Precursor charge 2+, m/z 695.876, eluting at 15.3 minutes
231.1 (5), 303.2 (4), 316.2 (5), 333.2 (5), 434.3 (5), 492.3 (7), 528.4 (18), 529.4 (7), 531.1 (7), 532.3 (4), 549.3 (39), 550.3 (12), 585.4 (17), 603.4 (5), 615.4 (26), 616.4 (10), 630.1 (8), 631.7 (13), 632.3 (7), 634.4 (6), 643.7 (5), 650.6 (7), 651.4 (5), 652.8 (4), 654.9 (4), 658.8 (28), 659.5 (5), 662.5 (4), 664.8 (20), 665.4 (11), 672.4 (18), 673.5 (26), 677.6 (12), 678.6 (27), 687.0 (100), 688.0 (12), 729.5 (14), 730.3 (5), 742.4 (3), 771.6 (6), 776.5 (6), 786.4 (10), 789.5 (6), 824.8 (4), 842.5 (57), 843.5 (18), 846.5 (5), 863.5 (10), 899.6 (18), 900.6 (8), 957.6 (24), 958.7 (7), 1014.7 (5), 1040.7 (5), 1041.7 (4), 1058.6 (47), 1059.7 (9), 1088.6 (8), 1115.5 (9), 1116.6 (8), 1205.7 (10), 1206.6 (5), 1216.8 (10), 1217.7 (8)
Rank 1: [Carbamidomethyl]-KFTDLNSPQKR, probability 0.60; else K[Carbamidomethyl]FTDLNSPQKR, probability 0.25
Too few site-determining ions to place the modification firmly.
From protein: Small ribosomal subunit protein uS12 (rpsL, A6QEJ7) | Position in protein: 34-44
Fragment assignments, taking the likeliest candidate:
y2 303.2
b2-NH3 316.2
b2 333.2
b3 434.3
y4 528.4
y4 13C 529.4
b4 549.3
b4 13C 550.3
y10²⁺ 603.4
y5 615.4
y5 13C 616.4
a5 634.4
b5 662.5
p-H2O²⁺ 687.0
y6 729.5
b6 776.5
y7 842.5
y7 13C 843.5
b7-NH3 846.5
b7 863.5
y8 957.6
y8 13C 958.7
y9-H2O 1040.7
y9-H2O 13C 1041.7
y9 1058.6
y9 13C 1059.7
b9 1088.6
y10 1205.7
y10 13C 1206.6
b10 1216.8
b10 13C 1217.7

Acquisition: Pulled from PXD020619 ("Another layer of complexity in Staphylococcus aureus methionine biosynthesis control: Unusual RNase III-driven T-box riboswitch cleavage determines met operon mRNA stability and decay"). Sample origin: Staphylococcus aureus subsp. aureus str. Newman. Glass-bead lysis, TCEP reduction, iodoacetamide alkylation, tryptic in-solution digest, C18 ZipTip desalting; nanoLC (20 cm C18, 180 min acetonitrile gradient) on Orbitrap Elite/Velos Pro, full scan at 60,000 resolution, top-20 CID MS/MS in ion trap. Sample conditions: strain: Newman; material: cells; medium: chemically defined medium without methionine; treatment: methionine addition after methionine deprivation; dose: 10 mM methionine; time: 240 min after methionine addition; method: Orbitrap Elite, label-free. For digestion, trypsin was used. Peptides were fragmented with CID. Fragment masses are of low resolution, good to about 0.5 m/z.